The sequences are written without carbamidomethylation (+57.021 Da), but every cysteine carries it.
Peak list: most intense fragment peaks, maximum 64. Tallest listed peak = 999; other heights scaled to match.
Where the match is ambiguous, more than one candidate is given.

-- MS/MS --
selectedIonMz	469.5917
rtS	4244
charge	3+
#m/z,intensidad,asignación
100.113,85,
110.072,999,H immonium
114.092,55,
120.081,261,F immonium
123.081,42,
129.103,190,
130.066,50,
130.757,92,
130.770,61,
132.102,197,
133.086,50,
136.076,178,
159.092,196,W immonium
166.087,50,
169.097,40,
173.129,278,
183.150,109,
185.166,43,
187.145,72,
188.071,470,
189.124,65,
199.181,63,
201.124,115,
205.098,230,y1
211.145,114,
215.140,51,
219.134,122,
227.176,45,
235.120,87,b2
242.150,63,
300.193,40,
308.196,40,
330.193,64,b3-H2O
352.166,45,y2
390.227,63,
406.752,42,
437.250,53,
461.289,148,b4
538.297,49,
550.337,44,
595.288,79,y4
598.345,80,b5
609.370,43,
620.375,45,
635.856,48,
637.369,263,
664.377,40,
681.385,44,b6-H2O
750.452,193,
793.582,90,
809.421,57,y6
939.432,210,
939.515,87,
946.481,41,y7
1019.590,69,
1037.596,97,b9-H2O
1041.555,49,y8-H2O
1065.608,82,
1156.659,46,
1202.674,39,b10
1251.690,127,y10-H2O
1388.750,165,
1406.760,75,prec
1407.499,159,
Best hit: HPLLHTIKDFW
Match confidence: 99%
Calculated mass: 1405.7507 Da; Share of listed intensity explained: 37%; From protein: Receptor-type tyrosine-protein phosphatase zeta (PTPRZ1, P23471); Residues the ladder does not order: H1-P2, T6-I7, K8-D9

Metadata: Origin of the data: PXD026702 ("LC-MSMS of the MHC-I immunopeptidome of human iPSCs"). The sample under study is from Homo sapiens. The analysis was done without digesting the sample with a protease. Measured on Q Exactive HF.